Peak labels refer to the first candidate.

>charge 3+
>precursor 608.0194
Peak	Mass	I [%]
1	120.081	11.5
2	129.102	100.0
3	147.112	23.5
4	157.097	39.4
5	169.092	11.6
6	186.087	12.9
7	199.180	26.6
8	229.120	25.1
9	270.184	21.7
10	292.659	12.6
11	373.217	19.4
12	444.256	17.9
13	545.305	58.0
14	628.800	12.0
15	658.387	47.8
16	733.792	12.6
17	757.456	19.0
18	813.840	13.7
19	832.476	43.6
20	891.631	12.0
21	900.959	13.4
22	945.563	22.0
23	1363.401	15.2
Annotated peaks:
m/z 229.120: b2
m/z 373.217: y3
m/z 444.256: y4
m/z 545.305: y5
m/z 658.387: y6
m/z 757.456: y7
Proposed peptide: IDPAKDVVQVVITAPTR
P(correct): 0.90
Mods: none | Molecular formula: C81H140N22O25 | Calculated mass: 1821.0360 Da | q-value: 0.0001

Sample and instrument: The sample originates from Bacillus subtilis subsp. subtilis str. 168. Conditions of this sample: strain: 168. Protease: trypsin. Instrument for these spectra: Q Exactive.